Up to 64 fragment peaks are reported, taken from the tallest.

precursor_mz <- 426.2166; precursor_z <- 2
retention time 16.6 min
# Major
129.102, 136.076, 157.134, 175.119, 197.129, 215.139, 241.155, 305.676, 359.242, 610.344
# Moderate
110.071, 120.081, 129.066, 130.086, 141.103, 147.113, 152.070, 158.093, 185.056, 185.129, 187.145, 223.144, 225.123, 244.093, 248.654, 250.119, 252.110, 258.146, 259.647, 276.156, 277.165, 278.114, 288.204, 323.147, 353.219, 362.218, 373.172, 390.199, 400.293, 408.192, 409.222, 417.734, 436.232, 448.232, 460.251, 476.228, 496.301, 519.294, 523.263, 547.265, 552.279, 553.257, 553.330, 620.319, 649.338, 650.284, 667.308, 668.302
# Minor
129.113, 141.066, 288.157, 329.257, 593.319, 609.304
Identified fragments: 147.11 = y1; 276.16 = y2; 390.20 = y3; 553.26 = y4; 667.31 = y5; 185.13 = b2; 129.10 = y1-H2O; 130.09 = y1-NH3; 258.15 = y2-H2O; 373.17 = y3-NH3; 650.28 = y5-NH3; 157.13 = a2; 136.08 = Y immonium
Match: ALNYNEK (0.99)
PTMs: none | Chemical formula: C37H58N10O13 | Backbone bonds with an ion: 5 of 6 | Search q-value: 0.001 | Protein: Nucleoporin Nup35 (Nup35, Q9VWS2) | Protein positions: 242-248 | Residues the ladder does not order: A1-L2

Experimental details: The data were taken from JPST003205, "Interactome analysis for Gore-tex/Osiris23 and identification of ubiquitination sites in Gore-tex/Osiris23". This one is from Drosophila melanogaster. Sample details: strain: Schneider 2 (S2) cells; material: cultured cells; medium: Sf-900II serum-free medium. Digestion enzyme: trypsin.